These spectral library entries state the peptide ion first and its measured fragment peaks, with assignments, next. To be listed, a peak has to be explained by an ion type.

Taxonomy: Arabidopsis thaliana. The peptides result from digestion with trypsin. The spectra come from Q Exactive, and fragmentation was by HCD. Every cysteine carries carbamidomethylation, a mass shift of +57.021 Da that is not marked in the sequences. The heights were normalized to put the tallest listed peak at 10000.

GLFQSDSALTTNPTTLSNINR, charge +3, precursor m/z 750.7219
- 1015.5536;10000 y9
- 603.3212;5669 y5
- 508.2806;5059 y9²⁺
- 817.4528;4922 y7
- 716.4052;3186 y6
- 276.1345;3074 internal FQ
- 918.5023;1935 y8
- 171.1130;1837 b2
- 1129.5969;1606 y10
- 318.1814;1505 b3
- 997.5419;1069 y9-H2O
- 289.1626;1066 y2
- 806.3675;1025 b8
- 919.4580;1013 b9
- 516.2894;979 y4
- 499.2738;757 y9-H2O²⁺
- 446.2412;725 b4
- 199.1075;724 internal PT
- 216.0977;684 internal QS
- 1230.6466;675 y11
- 565.3030;663 y10²⁺
- 894.4502;638 y17-NH3²⁺
- 1331.6991;614 y12
- 1020.4937;608 b10
- 175.1187;605 y1
- 901.4399;591 b9-H2O
- 745.0417;585 prec-NH3³⁺
- 788.3589;552 b8-H2O
- 533.2712;549 b5
- 402.2451;530 y3
- 1235.5909;524 b12
- 1103.5317;514 b11-H2O
- 958.4689;461 y18-NH3²⁺
- 1218.5804;459 b12-H2O+i
- 1217.5854;438 b12-H2O
- 556.2947;414 y10-H2O²⁺
- 1002.4835;400 b10-H2O
- 299.1344;392 internal TTN-H2O
- 1212.6348;363 y11-H2O
- 478.1920;358 internal FQSD
- 317.1452;352 internal TTN
- 1112.5718;346 y10-NH3
- 215.1394;339 internal LT
- 666.8510;318 y12²⁺+i
- 1111.5898;312 y10-H2O
- 893.9438;307 y17-H2O²⁺
- 361.1350;306 internal SDSA
- 187.1442;300 internal LT-CO
- 666.3475;291 y12²⁺
- 607.3174;277 y11-NH3²⁺
- 1121.5475;273 b11
How sure: 0.90

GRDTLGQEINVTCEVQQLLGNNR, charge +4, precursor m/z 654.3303
- 460.2263;10000 y4
- 573.3103;8902 y5
- 857.4110;6060 b8
- 686.3946;4004 y6
- 814.4565;3132 y7
- 942.5113;2533 y8
- 429.2090;2267 b8²⁺
- 728.3689;1852 b7
- 543.2877;1832 b5
- 592.3077;1676 b11²⁺
- 970.4953;1269 b9
- 787.3678;1178 b14²⁺
- 391.1281;1158 internal TCE
- 1084.5385;1158 b10
- 600.3097;965 b6
- 471.7553;957 y8²⁺
- 485.7511;931 b9²⁺
- 716.3536;924 y12²⁺
- 228.1343;917 internal IN
- 542.7727;899 b10²⁺
- 964.9609;851 b17²⁺
- 490.1956;837 internal VTCE
- 262.0857;818 internal TC
- 186.1237;775 internal NV-CO
- 925.4862;774 y8-NH3
- 403.2051;761 y3
- 1041.5801;746 y9
- 1183.6062;731 b11
- 364.6875;728 b7²⁺
- 778.8571;698 b14-NH3²⁺
- 836.9028;695 b15²⁺
- 290.0800;685 internal CE
- 287.1594;653 y5²⁺
- 797.4321;613 y7-NH3
- 829.4182;612 a8
- 214.1186;595 internal NV
- 186.0873;594 internal GQ
- 420.6968;548 b8-NH3²⁺
- 642.8301;546 b12²⁺
- 1170.6261;545 y10
- 389.1492;543 internal CEV
- 257.1246;523 internal QQ
- 1432.7046;518 y12+i
- 707.8412;488 y12-NH3²⁺
- 289.1617;477 y2
- 463.2482;476 y8-NH3²⁺
- 1431.7013;473 y12
- 822.9063;464 y14²⁺
- 956.4479;462 b17-NH3²⁺
- 1330.6486;459 y11
- 828.3937;436 b15-NH3²⁺
- 534.2614;418 b10-NH3²⁺
- 900.9346;407 b16²⁺
- 583.7929;397 b11-NH3²⁺
- 430.2069;391 b4
- 443.1995;391 y4-NH3
- 634.3224;385 b12-NH3²⁺
- 556.2842;370 y5-NH3
- 1284.6528;365 b12
- 339.1660;350 internal EIN-H2O
- 420.2026;335 b8-H2O²⁺
- 1155.6057;327 a11
- 892.4230;322 b16-NH3²⁺
- 665.8284;312 y11²⁺
- 315.1299;310 internal GQE
- 583.3037;299 b11-H2O²⁺
- 343.7006;271 y6²⁺
- 1153.5935;261 y10-NH3
- 201.1233;254 internal VT
- 407.7292;248 y7²⁺
- 713.8395;248 b13-H2O²⁺
- 722.8461;231 b13²⁺
- 329.1582;226 b3
- 357.1770;221 internal EIN
How sure: 0.99

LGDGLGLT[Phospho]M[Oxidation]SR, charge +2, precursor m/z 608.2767
- 760.3056;10000 y6
- 662.3286;8698 y6-H3PO4
- 559.2867;5318 prec-H3PO4²⁺
- 343.1613;4774 b4
- 428.2513;4483 a5
- 492.2237;3069 y4-H3PO4
- 286.1393;2869 b3
- 171.1129;2653 b2
- 315.1657;2293 a4
- 456.2459;2219 b5
- 599.2703;2088 prec-H2O²⁺
- 930.4122;1919 y8
- 605.3071;1779 y5-H3PO4
- 1004.4860;1729 y10-H3PO4
- 1102.4601;1586 y10
- 143.1179;1481 a2
- 696.3051;1395 y6-CH4SO
- 873.3895;1395 y7
- 590.1980;1359 y4
- 409.1861;1268 y3
- 262.1508;1212 y2
- 832.4358;1195 y8-H3PO4
- 523.2238;1185 y9²⁺
- 230.0774;1131 internal GDG
- 775.4129;1110 y7-H3PO4
- 947.4578;1054 y9-H3PO4
- 175.1188;1009 y1
- 465.7070;965 y8²⁺
- 1045.4385;926 y9
- 703.2831;880 y5
- 474.2329;751 y9-H3PO4²⁺
- 576.2775;715 prec-CH4SO²⁺
- 438.2337;671 b5-H2O
- 325.1502;596 b4-H2O
- 551.7328;501 y10²⁺
- 416.7210;485 y8-H3PO4²⁺
How sure: 0.98

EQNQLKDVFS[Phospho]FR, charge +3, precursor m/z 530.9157
- 538.2775;10000 y4-H3PO4
- 618.3304;5073 y10-H3PO4²⁺
- 752.3724;4729 y6-H3PO4
- 240.0980;4604 b2-H2O
- 838.4041;3098 b7-H2O
- 440.7368;2419 y7-H3PO4²⁺
- 391.2082;2268 y3-H3PO4
- 637.3466;2222 y5-H3PO4
- 482.1997;2135 b4-H2O
- 667.3199;1932 y10²⁺
- 636.2549;1880 y4
- 497.2779;1774 y8-H3PO4²⁺
- 354.1421;1766 b3-H2O
- 546.2660;1632 y8²⁺
- 243.1091;1553 internal QN
- 850.3534;1550 y6
- 489.1862;1549 y3
- 322.1872;1514 y2
- 489.7261;1194 y7²⁺
- 318.6303;1035 y4²⁺
- 175.1189;889 y1
- 880.4694;883 y7-H3PO4
- 371.1667;868 internal QNQ
- 595.2826;822 b5-H2O
- 242.1867;795 internal LK
- 735.3230;758 y5
- 244.1293;720 internal KD
- 601.7889;660 y9-NH3²⁺
- 937.4701;612 b8-H2O
- 269.6424;577 y4-H3PO4²⁺
- 419.7075;545 b7-H2O²⁺
- 241.0832;537 b2-NH3
- 722.8391;535 y11-NH3²⁺
- 561.3066;470 y9-H3PO4²⁺
- 357.2117;430 internal LKD
- 480.7218;381 y7-H2O²⁺
How sure: 0.99

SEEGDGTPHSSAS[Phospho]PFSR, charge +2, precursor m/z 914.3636
- 865.3743;10000 prec-H3PO4²⁺
- 506.2720;3583 y4
- 905.3576;2878 prec-H2O²⁺
- 1054.5066;2481 y10-H3PO4
- 1152.4862;2450 y10
- 1224.4800;1465 b13-H3PO4
- 676.2426;849 b7
- 527.7558;815 y10-H3PO4²⁺
- 910.3557;809 b9
- 658.2325;799 b7-H2O
- 820.3990;758 y8-H3PO4
- 918.3663;742 y8
- 655.7800;707 y12²⁺
- 175.1188;647 y1
- 576.7463;588 y10²⁺
- 757.3358;568 y15-H3PO4²⁺
- 217.0821;548 b2
- 733.3638;527 y7-H3PO4
- 262.1508;496 y2
- 997.3898;495 b10
- 518.1743;489 b5
- 606.7912;482 y12-H3PO4²⁺
- 646.3347;470 y6-H3PO4
- 741.8035;423 y14²⁺
- 831.3386;366 y7
- 692.8123;355 y14-H3PO4²⁺
- 806.3242;311 y15²⁺
- 235.1183;298 internal PH
- 646.7750;292 y12-H2O²⁺
- 892.3501;282 b9-H2O
- 346.1241;253 b3
- 673.2686;252 y5
- 1311.5439;245 y12+i
- 1134.4807;242 y10-H2O
- 1155.4448;237 b12
- 575.2935;237 y5-H3PO4
- 1212.5759;235 y12-H3PO4
- 189.0867;225 a2
- 1310.5520;225 y12
- 302.0980;213 internal EGD
- 1066.4099;204 b11-H2O
- 957.4456;203 y9-H3PO4
- 744.3091;194 y6
- 567.7403;190 y10-H2O²⁺
- 207.1246;188 internal PH-CO
- 500.1632;183 b5-H2O
- 1084.4175;172 b11
- 1384.6268;166 y14-H3PO4
- 979.3761;157 b10-H2O
- 1566.5713;155 b15
- 528.2139;153 y9²⁺
- 664.2997;153 y13-H3PO4²⁺
- 1322.4508;147 b13
- 821.8524;147 y16-H3PO4²⁺
- 322.1508;137 internal PHS
- 331.1245;134 internal GDGT
- 199.0711;122 b2-H2O
How sure: 0.99